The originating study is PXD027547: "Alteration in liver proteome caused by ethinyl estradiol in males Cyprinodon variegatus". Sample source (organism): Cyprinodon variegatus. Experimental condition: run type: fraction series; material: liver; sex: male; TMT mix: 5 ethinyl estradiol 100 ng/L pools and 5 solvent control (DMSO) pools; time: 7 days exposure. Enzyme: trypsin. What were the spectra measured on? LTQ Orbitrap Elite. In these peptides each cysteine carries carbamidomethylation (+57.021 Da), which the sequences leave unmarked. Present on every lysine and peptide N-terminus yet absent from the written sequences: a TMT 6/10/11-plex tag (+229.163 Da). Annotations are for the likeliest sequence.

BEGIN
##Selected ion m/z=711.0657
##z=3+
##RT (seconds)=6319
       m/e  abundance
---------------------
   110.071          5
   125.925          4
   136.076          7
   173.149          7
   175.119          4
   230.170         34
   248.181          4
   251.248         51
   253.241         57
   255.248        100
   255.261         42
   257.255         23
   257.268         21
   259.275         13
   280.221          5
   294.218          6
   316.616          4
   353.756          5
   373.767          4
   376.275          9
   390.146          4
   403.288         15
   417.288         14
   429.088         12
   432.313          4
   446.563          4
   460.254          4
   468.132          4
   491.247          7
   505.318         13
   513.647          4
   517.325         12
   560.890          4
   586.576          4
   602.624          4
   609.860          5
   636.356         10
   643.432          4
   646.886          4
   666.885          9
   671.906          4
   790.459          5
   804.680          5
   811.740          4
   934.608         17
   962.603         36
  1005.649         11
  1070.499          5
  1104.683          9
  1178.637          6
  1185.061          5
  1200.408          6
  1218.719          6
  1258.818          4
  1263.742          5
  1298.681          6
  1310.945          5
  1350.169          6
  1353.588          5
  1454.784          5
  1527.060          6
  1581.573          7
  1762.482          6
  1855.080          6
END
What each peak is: 962.603 b4, 230.170 intact tag, 934.608 a4, 417.288 b3(2+), 505.318 y2, 517.325 b5(2+), 636.356 y3, 1104.683 b6, 666.885 b8(2+), 376.275 y1, 136.076 imm Y, 294.218 b1(2+), 1218.719 b7, 609.860 b7(2+)
Best match: KFVEAANNYMEK (prob. 0.99)
PTMs: only the fixed ones; Monoisotopic mass: 2130.1752 Da; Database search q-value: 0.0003; Source protein: Apolipoprotein Bb, tandem duplicate 2 (A0A3Q2C8H7); Protein positions: 1185-1196; Taxon: Cyprinodon variegatus; Observed mass: 2130.175 Da